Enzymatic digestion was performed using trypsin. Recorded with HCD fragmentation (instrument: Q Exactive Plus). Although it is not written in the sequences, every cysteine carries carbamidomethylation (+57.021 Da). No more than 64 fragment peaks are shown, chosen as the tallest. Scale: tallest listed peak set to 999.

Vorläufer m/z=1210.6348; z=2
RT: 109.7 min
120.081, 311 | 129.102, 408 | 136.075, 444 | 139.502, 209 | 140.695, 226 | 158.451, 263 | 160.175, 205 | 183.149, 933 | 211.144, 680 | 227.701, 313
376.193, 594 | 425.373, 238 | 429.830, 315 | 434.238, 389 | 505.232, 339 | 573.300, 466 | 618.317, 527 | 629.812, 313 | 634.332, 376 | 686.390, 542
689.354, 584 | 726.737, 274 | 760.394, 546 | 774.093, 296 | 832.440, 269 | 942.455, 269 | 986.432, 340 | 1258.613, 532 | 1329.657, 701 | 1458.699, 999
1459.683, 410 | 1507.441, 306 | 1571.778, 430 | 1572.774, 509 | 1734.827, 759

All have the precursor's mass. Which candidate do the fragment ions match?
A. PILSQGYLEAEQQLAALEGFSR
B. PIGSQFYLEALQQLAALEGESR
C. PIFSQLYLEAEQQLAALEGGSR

Option C. In terms of matched b and y ions, the counts are 2 for A, 1 for B and 12 for C.

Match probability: 0.99
Annotated peaks:
120.08 imm(F)
136.08 imm(Y)
183.15 a2
211.14 b2
376.19 y4
505.23 y5
573.30 b5
618.32 y6
629.81 y12^2+
686.39 b6
689.35 y7
760.39 y8
832.44 b7-17
1258.61 y12
1329.66 y13
1458.70 y14
1571.78 y15
1572.77 y15 M+1
1734.83 y16